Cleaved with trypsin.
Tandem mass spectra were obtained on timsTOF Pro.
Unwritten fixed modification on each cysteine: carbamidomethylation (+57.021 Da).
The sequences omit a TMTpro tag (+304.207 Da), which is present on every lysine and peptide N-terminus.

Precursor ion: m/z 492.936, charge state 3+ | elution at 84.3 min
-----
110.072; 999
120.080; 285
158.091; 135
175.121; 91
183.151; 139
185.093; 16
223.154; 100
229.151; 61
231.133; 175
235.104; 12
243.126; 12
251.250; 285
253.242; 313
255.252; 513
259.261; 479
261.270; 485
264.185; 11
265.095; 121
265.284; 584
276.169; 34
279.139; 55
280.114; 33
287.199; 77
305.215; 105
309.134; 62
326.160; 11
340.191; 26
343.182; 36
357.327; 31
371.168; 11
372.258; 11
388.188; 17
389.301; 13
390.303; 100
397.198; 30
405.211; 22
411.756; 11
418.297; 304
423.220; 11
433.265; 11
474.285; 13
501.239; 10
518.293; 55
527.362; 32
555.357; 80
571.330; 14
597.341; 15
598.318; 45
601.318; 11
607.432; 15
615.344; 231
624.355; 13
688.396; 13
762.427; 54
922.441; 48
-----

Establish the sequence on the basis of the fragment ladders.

The precursor's neutral mass is 1475.786 Da, given m/z 492.936 and charge 3+.

y ions: C-terminus first, starting mass water plus a proton (19.018):
y1 175.121: +156.103 = R
y2 276.169: +101.048 = T
y3 405.211: +129.042 = E
y4 518.293: +113.082 = L/I
y5 615.344: +97.051 = P
y6 762.427: +147.083 = F
y7 922.441: +160.014 = C(+57.02)
Final y -> MH+: 554.35 = a gap, perhaps H + L/I, after taking off the terminal +304.21

Reading from the N-terminal end, the b series starts at a proton (1.007):
b1 418.297: +417.290 = L/I with the terminal +304.21
b2 555.357: +137.060 = H

Result: LHCFPLETR, 1475.788 Da (calculated). The masses do not tell L from I, so that choice is not read from the ladders.

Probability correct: 99%
Labelled peaks:
175.121  y(1)
276.169  y(2)
405.211  y(3)
518.293  y(4)
615.344  y(5)
762.427  y(6)
922.441  y(7)
418.297  b(1)
555.357  b(2)
601.318  b(7)++
158.091  y(1)-NH3
388.188  y(3)-NH3
597.341  y(5)-H2O
598.318  y(5)-NH3
390.303  a(1)
527.362  a(2)
110.072  imm. H
120.080  imm. F
305.215  cleaved tag